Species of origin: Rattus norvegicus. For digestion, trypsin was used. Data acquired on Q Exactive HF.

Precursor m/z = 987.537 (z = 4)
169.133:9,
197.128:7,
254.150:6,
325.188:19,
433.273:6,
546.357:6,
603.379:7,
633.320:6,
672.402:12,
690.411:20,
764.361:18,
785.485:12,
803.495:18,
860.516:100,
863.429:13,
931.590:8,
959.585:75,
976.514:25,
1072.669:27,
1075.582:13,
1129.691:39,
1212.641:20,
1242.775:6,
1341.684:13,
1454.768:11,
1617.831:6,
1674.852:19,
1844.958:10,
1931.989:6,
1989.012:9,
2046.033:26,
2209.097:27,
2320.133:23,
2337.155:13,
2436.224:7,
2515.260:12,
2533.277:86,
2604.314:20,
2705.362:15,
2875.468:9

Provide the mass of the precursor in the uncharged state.
Applying (m/z − 1.00728) × 4 yields 3946.119 Da.

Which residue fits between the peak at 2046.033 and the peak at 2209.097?
The interval measures 163.064 and matches tyrosine (Y), residue mass 163.063.

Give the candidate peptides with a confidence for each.
(tmtpro)-QLGSLGVLGITAPVQYGGSGLGYLEHVLVMEEISR, secure, 99%

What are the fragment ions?
| m/z | ion |
|---|---|
| 169.13 | internal PV-CO |
| 197.13 | internal PV |
| 325.19 | internal PVQ |
| 433.27 | b1 |
| 546.36 | b2 |
| 603.38 | b3 |
| 633.32 | y5 |
| 672.40 | b4-H2O |
| 690.41 | b4 |
| 764.36 | y6 |
| 785.49 | b5-H2O |
| 803.50 | b5 |
| 860.52 | b6 |
| 863.43 | y7 |
| 931.59 | a7 |
| 959.59 | b7 |
| 976.51 | y8 |
| 1072.67 | b8 |
| 1075.58 | y9 |
| 1129.69 | b9 |
| 1212.64 | y10 |
| 1242.78 | b10 |
| 1341.68 | y11 |
| 1454.77 | y12 |
| 1617.83 | y13 |
| 1674.85 | y14 |
| 1844.96 | y16 |
| 1931.99 | y17 |
| 1989.01 | y18 |
| 2046.03 | y19 |
| 2209.10 | y20 |
| 2320.13 | y21-NH3 |
| 2337.16 | y21 |
| 2436.22 | y22 |
| 2515.26 | y23-H2O |
| 2533.28 | y23 |
| 2604.31 | y24 |
| 2705.36 | y25 |
| 2875.47 | y27 |